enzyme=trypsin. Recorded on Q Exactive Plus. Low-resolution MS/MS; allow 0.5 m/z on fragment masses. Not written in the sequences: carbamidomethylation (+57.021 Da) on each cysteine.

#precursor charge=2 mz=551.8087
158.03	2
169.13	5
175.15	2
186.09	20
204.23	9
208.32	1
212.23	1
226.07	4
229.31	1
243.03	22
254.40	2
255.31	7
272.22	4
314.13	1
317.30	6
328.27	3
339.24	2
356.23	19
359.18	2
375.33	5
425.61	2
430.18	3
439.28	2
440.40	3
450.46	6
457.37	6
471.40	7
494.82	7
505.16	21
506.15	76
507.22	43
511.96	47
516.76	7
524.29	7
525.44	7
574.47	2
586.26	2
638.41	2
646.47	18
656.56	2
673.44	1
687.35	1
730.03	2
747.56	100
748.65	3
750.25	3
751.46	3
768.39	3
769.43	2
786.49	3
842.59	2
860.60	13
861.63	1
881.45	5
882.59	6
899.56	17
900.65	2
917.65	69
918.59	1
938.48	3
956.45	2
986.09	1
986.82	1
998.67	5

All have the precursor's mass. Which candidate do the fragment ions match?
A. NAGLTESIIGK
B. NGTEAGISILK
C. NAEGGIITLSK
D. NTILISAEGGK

A.

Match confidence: very strong
Fragment annotation:
| m/z | ion |
|---|---|
| 204.23 | y2 +GK |
| 317.30 | y3 +I |
| 646.47 | y6 +ESI |
| 747.56 | y7 +T |
| 860.60 | y8 +L |
| 917.65 | y9 +G |
| 186.09 | b2 +NA |
| 243.03 | b3 +G |
| 356.23 | b4 +L |
| 457.37 | b5 +T |
| 586.26 | b6 +E |
| 673.44 | b7 +S |
| 786.49 | b8 +I |
| 899.56 | b9 +I |
| 956.45 | b10 +G |
| 169.13 | b2-NH3 |
| 226.07 | b3-NH3 |
| 439.28 | b5-H2O |
| 440.40 | b5-NH3 |
| 768.39 | b8-H2O |
| 882.59 | b9-NH3 |
| 938.48 | b10-H2O |
| 328.27 | a4 |
| 748.65 | y7 13C |
| 861.63 | y8 13C |
| 918.59 | y9 13C |